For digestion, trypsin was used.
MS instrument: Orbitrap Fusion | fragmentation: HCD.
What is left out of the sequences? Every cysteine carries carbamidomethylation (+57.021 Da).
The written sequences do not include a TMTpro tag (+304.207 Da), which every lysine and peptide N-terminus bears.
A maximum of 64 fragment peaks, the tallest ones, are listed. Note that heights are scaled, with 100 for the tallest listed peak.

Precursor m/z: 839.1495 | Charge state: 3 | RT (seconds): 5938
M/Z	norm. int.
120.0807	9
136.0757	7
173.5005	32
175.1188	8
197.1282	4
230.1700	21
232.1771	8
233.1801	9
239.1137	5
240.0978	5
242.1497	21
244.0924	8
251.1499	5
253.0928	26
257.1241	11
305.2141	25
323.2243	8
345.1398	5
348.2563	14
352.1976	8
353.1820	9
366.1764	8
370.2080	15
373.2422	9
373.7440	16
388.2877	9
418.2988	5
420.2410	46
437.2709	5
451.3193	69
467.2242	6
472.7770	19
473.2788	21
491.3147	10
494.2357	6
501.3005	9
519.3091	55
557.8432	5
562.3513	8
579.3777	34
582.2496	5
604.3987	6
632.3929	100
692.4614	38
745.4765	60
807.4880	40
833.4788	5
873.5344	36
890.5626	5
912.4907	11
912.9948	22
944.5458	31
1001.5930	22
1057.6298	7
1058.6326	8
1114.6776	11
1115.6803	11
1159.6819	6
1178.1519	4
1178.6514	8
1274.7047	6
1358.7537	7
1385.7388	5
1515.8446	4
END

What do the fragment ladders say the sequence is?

Precursor: m/z 839.1495; charge: 3+; neutral mass: 2514.427 Da.

The y ions, taken from the C-terminus, build up from water plus a proton (19.018):
y1 451.3193: +432.3015 = K(+304.21)
y2 579.3777: +128.0584 = Q
y3 692.4614: +113.0837 = L/I
y4 807.4880: +115.0266 = D
y5 944.5458: +137.0578 = H
y6 1057.6298: +113.0840 = L/I
The last y ion falls 1457.80 short of MH+, which corresponds to a stretch of undetermined residues

b-ion series, N-terminus onward, starting at 1.007 (a proton):
b1 420.2410: +419.2337 = D with the terminal +304.21
b2 519.3091: +99.0681 = V
b3 632.3929: +113.0838 = L/I
b4 745.4765: +113.0836 = L/I
b5 873.5344: +128.0579 = Q
b6 1001.5930: +128.0586 = Q
b7 1114.6776: +113.0846 = L/I

The complement of y 1057.6298 lies 344.13 from b 1114.6776: a stretch of undetermined residues

That gives DVLLQQL{344.13}LHDLQK; these steps do not settle the rest. Any L could be I.

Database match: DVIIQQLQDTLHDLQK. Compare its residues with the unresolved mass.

QDT accounts for the 344.13 gap (calc. 344.133).
The peptide's calculated mass is 2514.430 Da.

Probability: 99%
What each peak is: [(242.1497, "internal IQ"), (244.0924, "internal QD"), (251.1499, "internal LH"), (253.0928, "internal HD"), (257.1241, "internal QQ"), (305.2141, "tag ion"), (345.1398, "internal QDT"), (352.1976, "internal TLH"), (366.1764, "internal LHD"), (370.2080, "internal IQQ"), (420.2410, "b1"), (451.3193, "y1"), (467.2242, "internal DTLH"), (472.7770, "y5^2"), (473.2788, "y5^2 iso1"), (491.3147, "a2"), (494.2357, "internal HDLQ"), (501.3005, "b2-18"), (519.3091, "b2"), (562.3513, "y2-17"), (579.3777, "y2"), (604.3987, "a3"), (632.3929, "b3"), (692.4614, "y3"), (745.4765, "b4"), (807.4880, "y4"), (833.4788, "precursor-17^3"), (873.5344, "b5"), (912.4907, "b13^2"), (912.9948, "b13^2 iso1"), (944.5458, "y5"), (1001.5930, "b6"), (1057.6298, "y6"), (1058.6326, "y6 iso1"), (1114.6776, "b7"), (1115.6803, "b7 iso1")]